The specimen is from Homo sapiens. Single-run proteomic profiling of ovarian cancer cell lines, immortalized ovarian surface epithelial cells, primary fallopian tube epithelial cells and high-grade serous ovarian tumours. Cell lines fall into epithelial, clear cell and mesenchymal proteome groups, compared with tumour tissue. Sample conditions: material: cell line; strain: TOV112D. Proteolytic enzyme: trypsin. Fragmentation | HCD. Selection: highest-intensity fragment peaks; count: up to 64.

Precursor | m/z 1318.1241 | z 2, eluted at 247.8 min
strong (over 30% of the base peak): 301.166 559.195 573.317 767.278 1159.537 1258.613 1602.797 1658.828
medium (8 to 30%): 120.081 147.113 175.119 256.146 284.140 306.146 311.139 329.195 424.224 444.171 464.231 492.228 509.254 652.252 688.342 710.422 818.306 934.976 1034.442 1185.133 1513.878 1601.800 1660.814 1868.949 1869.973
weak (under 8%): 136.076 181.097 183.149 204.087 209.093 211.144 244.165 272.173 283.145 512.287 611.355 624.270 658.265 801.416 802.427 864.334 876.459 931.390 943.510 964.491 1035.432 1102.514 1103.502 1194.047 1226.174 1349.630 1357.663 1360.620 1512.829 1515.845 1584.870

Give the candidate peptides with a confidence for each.
(pyro)-QPPWC(cam)DPLGPFVVGGEDLDPFGPR [0.99]

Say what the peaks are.
175.119 y1 +R | 272.173 y2 +P | 329.195 y3 +G | 573.317 y5 +PF | 688.342 y6 +D | 801.416 y7 +L | 1102.514 y10 +GED | 1159.537 y11 +G | 1258.613 y12 +V | 1357.663 y13 +V | 1601.800 y15 +PF | 1658.828 y16 +G | 1868.949 y18 +PL | 934.976 y18 2+ | 209.093 b2 +(pyro)-QP | 306.146 b3 +P | 492.228 b4 +W | 652.252 b5 +C(cam) | 767.278 b6 +D | 864.334 b7 +P | 1034.442 b9 +LG | 1360.620 b12-NH3 | 181.097 a2 | 464.231 a4 | 183.149 internal-PL-CO | 211.144 internal-PL | 256.146 internal-PW-CO | 284.140 internal-PW | 444.171 internal-PWC(cam) | 512.287 internal-PLGPF | 559.195 internal-PWC(cam)D | 611.355 internal-PLGPFV | 120.081 imm. F | 1602.797 y15 isotope